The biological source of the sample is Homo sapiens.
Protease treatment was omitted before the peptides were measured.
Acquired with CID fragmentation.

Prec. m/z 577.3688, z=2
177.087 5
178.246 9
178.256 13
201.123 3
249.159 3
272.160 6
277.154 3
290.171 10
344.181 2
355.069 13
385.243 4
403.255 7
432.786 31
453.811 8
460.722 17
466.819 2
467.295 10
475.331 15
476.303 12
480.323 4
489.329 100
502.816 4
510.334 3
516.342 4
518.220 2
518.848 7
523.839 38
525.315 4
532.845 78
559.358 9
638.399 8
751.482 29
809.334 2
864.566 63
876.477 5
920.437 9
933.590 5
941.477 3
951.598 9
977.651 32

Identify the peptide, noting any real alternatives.
1) APRTVLLLLSA, firm, 99%

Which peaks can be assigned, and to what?
y2 (177.087), int. TV (201.123), y3-H2O (272.160), y3 (290.171), y4-H2O (385.243), y4 (403.255), b8(2+) (432.786), b9-H2O(2+) (480.323), b9(2+) (489.329), y5 (516.342), b10-H2O(2+) (523.839), b5 (525.315), b10(2+) (532.845), b6 (638.399), b7 (751.482), b8 (864.566), b9 (977.651)

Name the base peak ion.
The peak at m/z 489.329 is assigned to b9(2+), which represents the first 9 residues (APRTVLLLL), charge 2+.

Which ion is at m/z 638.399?
m/z 638.399 is b6: the first 6 residues (APRTVL), charge 1+.

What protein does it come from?
HLA class I histocompatibility antigen, B alpha chain (HLA-B, P01889), residues 5 to 15.

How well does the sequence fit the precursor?
The m/z should be 577.3688 in theory, so the error is 0.0 ppm.